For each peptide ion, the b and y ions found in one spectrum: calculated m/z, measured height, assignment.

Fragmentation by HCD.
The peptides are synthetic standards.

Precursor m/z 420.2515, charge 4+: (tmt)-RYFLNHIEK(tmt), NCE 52
"193.639","86" [b1 2+] "253.163","5" [y2 2+] "275.171","34" [b2 2+] "348.705","39" [b3 2+] "376.276","92" [y1]
"386.271","57" [b1] "405.247","12" [b4 2+] "462.269","19" [b5 2+] "505.318","100" [y2] "549.335","16" [b2]
"618.402","10" [y3] "696.403","21" [b3] "809.487","11" [b4] "923.530","11" [b5]

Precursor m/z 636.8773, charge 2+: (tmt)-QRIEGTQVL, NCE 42
"132.102","19" [y1] "231.170","15" [y2] "358.229","15" [b1] "359.229","1" [y3] "378.732","31" [b4 2+]
"407.243","9" [b5 2+] "457.766","30" [b6 2+] "458.267","11" [y8 2+] "514.330","11" [b2] "521.796","100" [b7 2+]
"571.330","14" [b8 2+] "627.414","3" [b3] "756.457","11" [b4] "759.425","1" [y7] "813.478","7" [b5]
"914.526","23" [b6] "915.526","9" [y8] "1042.584","22" [b7]

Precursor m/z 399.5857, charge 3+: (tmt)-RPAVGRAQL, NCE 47
"132.102","100" [y1] "193.639","65" [b1 2+] "260.160","17" [y2] "277.684","55" [b3 2+] "327.218","40" [b4 2+]
"355.729","100" [b5 2+] "386.271","48" [b1] "406.243","3" [y8 2+] "469.298","35" [b7 2+] "483.324","5" [b2]
"487.299","5" [y4] "544.320","78" [y5] "554.361","20" [b3] "643.389","45" [y6] "710.451","48" [b5]
"714.426","32" [y7] "811.478","35" [y8]

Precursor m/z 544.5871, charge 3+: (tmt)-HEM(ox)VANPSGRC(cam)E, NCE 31
"248.639","10" [b2 2+] "308.091","1" [y2] "322.157","100" [b3 2+] "353.153","39" [y6 2+] "367.229","8" [b1]
"371.691","75" [b4 2+] "407.210","28" [b5 2+] "410.174","3" [y7 2+] "464.231","22" [b6 2+] "496.272","11" [b2]
"521.214","9" [y4] "608.246","16" [y5] "643.307","19" [b3] "705.298","89" [y6] "742.376","7" [b4]
"813.413","9" [b5] "819.341","45" [y7] "890.378","15" [y8] "927.456","13" [b6] "989.447","2" [y9]

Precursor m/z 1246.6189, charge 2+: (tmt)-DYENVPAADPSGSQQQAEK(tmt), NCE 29
"345.197","7" [b1] "376.276","10" [y1] "505.318","5" [y2] "508.260","4" [b2] "576.355","6" [y3]
"637.303","10" [b3] "644.838","1" [y10 2+] "704.414","5" [y4] "751.346","29" [b4] "821.915","6" [y14 2+]
"832.473","4" [y5] "850.414","83" [b5] "871.450","1" [y15 2+] "947.467","2" [b6] "960.531","2" [y6]
"1018.504","7" [b7] "1047.563","2" [y7] "1089.541","10" [b8] "1104.585","5" [y8] "1191.617","2" [y9]
"1204.568","75" [b9] "1288.669","100" [y10] "1388.653","2" [b11] "1403.696","12" [y11] "1474.734","6" [y12]
"1545.771","3" [y13] "1642.823","50" [y14] "1660.765","1" [b14] "1741.892","3" [y15] "1855.935","2" [y16]

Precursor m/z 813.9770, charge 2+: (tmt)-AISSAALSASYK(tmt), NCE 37
"376.276","100" [y1] "414.291","40" [b2] "501.323","19" [b3] "539.339","23" [y2] "588.355","23" [b4]
"626.371","35" [y3] "659.393","25" [b5] "697.408","28" [y4] "730.430","50" [b6] "784.440","52" [y5]
"843.514","27" [b7] "897.524","20" [y6] "930.546","10" [b8] "968.561","22" [y7] "1039.599","12" [y8]
"1088.615","16" [b10] "1126.631","10" [y9] "1213.663","17" [y10]

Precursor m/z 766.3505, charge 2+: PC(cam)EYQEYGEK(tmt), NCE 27
"258.091","74" [b2] "376.276","46" [y1] "387.133","77" [b3] "505.318","13" [y2] "550.197","29" [b4]
"562.340","100" [y3] "678.255","22" [b5] "725.403","80" [y4] "807.298","17" [b6] "854.446","52" [y5]
"970.361","9" [b7] "982.504","28" [y6] "1145.568","15" [y7] "1274.610","14" [y8]

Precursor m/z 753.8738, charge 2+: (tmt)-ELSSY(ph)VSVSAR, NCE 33
"175.119","70" [y1] "246.156","22" [y2] "333.188","68" [y3] "359.213","100" [b1] "432.257","16" [y4]
"472.297","60" [b2] "519.289","15" [y5] "559.329","30" [b3] "618.357","9" [y6] "646.361","13" [b4]
"861.387","8" [y7] "889.391","22" [b5] "948.419","17" [y8] "988.459","24" [b6] "1035.451","46" [y9]
"1075.491","15" [b7] "1148.535","40" [y10] "1174.559","13" [b8] "1261.591","6" [b9] "1332.629","19" [b10]

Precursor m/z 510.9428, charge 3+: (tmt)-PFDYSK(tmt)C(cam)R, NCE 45
"175.119","90" [y1] "327.223","3" [b1] "335.150","10" [y2] "346.707","2" [y3 2+] "390.223","6" [y4 2+]
"471.755","40" [y5 2+] "474.291","27" [b2] "529.269","5" [y6 2+] "589.318","100" [b3] "598.839","4" [b6 2+]
"602.803","4" [y7 2+] "692.407","3" [y3] "752.382","12" [b4] "779.440","7" [y4] "839.414","8" [b5]
"942.503","12" [y5] "1057.530","8" [y6] "1204.598","12" [y7]

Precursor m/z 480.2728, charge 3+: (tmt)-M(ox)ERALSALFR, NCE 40
"175.119","98" [y1] "322.187","19" [y2] "331.678","3" [b3 2+] "377.206","5" [b1] "435.271","37" [y3]
"467.285","26" [y8 2+] "502.773","8" [b7 2+] "506.309","34" [y4] "531.806","39" [y9 2+] "559.315","20" [b8 2+]
"593.341","100" [y5] "706.425","38" [y6] "777.462","43" [y7] "846.471","2" [b5] "1004.540","2" [b7]
"1062.605","3" [y9]

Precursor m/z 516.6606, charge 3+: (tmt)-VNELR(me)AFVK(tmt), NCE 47
"329.239","41" [b1] "376.276","81" [y1] "428.266","10" [b5 2+] "443.282","65" [b2] "475.344","51" [y2]
"488.829","23" [y6 2+] "537.319","8" [b7 2+] "572.324","100" [b3] "610.372","5" [y8 2+] "622.413","32" [y3]
"685.408","27" [b4] "693.450","48" [y4]

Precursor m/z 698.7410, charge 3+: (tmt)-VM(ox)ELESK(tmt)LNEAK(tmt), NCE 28
"329.239","75" [b1] "376.276","38" [y1] "447.313","75" [y2] "576.355","25" [y3] "580.874","12" [y6 2+]
"605.317","25" [b3] "624.390","100" [y7 2+] "646.370","38" [b7 2+] "688.911","38" [y8 2+] "690.398","62" [y4]
"702.912","38" [b8 2+] "745.453","50" [y9 2+] "759.934","12" [b9 2+] "803.482","25" [y5] "809.974","12" [y10 2+]
"824.455","38" [b10 2+] "847.443","25" [b5] "883.492","25" [y11 2+]

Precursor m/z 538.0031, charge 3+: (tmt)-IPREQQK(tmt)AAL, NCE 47
"132.102","11" [y1] "203.139","5" [y2] "298.708","9" [b3 2+] "343.254","100" [b1] "363.229","4" [b4 2+]
"427.258","3" [b5 2+] "440.307","2" [b2] "491.288","4" [b6 2+] "631.434","10" [y4] "635.377","20" [y9 2+]
"725.451","4" [b4] "759.493","4" [y5] "853.509","2" [b5] "887.551","3" [y6] "981.568","12" [b6]
"1016.594","3" [y7]

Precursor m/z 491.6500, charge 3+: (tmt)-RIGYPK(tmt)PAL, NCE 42
"132.102","13" [y1] "193.639","37" [b1 2+] "203.139","29" [y2] "250.181","2" [b2 2+] "278.692","33" [b3 2+]
"300.192","100" [y3] "360.224","29" [b4 2+] "377.755","1" [y5 2+] "408.750","35" [b5 2+] "459.287","2" [y6 2+]
"499.355","3" [b2] "556.377","16" [b3] "587.379","41" [b6 2+] "635.905","3" [b7 2+] "657.450","22" [y4]
"671.424","2" [b8 2+] "719.440","25" [b4] "754.502","19" [y5] "816.493","25" [b5] "917.566","1" [y6]
"974.587","5" [y7] "1087.671","2" [y8]